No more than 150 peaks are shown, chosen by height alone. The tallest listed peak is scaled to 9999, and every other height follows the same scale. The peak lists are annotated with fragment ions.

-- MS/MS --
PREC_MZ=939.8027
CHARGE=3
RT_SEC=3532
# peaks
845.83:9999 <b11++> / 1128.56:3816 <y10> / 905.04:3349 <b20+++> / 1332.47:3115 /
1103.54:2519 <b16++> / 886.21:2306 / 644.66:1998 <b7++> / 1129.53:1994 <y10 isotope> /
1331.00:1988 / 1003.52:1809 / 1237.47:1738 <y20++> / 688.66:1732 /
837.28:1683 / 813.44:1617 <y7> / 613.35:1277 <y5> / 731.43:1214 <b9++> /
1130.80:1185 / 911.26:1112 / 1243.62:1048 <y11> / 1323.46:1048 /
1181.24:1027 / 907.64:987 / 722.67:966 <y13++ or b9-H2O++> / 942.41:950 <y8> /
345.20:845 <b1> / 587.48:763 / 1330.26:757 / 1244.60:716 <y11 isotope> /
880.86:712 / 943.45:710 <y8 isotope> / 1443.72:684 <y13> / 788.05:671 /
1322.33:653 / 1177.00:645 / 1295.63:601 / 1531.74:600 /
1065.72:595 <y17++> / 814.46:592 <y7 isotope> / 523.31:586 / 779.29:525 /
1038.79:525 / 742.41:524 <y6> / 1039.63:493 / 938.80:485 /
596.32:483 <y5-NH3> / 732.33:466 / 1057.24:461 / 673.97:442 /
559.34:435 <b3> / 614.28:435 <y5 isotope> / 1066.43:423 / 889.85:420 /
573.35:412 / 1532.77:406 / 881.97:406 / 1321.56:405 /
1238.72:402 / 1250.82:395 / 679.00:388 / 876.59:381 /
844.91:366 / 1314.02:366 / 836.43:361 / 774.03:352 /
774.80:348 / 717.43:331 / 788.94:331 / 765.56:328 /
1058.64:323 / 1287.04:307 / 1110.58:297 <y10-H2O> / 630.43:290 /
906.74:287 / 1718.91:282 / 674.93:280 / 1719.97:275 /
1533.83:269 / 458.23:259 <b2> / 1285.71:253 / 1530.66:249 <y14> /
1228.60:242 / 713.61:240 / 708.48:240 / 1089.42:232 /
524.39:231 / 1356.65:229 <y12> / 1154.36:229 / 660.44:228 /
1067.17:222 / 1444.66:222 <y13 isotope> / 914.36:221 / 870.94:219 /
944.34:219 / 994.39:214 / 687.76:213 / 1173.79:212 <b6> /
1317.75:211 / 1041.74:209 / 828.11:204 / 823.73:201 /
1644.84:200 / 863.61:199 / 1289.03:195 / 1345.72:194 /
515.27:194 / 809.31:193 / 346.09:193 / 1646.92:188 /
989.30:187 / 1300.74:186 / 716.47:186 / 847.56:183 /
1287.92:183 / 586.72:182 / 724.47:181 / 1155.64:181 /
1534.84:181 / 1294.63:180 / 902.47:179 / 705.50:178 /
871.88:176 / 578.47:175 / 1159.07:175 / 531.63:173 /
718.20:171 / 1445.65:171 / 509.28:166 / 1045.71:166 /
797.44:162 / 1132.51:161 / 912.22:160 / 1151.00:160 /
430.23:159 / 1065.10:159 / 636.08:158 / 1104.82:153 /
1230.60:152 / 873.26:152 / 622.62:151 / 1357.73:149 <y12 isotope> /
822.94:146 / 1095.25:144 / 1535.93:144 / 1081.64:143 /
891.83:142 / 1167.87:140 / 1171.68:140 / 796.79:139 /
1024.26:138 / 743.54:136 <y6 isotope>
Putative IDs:
  (+229.16)-DLTEK(+229.16)QNSSLDADEAEFFRGS: confident, 99%
Modifications: a TMT 6/10/11-plex tag on the N-terminus and a TMT 6/10/11-plex tag on K5
Molecular formula: C115[13C]8H191N29[15N]2O44
Calculated mass: 2816.3870 Da
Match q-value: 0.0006
Protein: SprT-like domain-containing protein (PECAL_3P27480, A0A8J2SIR6)
Protein positions: 432-452
Taxon: Pelagomonas calceolata
Observed mass: 2816.386 Da

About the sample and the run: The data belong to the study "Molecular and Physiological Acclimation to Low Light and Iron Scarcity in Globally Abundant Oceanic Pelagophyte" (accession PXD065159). Organism(s): Pelagomonas calceolata. Sample conditions: strain: CCMP1756; material: cells; medium: Aquil synthetic seawater; mixed conditions: iron replete, deplete and resupply at high and low light, day and night, plus pooled reference; fraction: 4. Enzyme: trypsin. Note that the data were acquired on LTQ Orbitrap Velos with CID fragmentation. Fragment masses are of low resolution, good to about 0.5 m/z.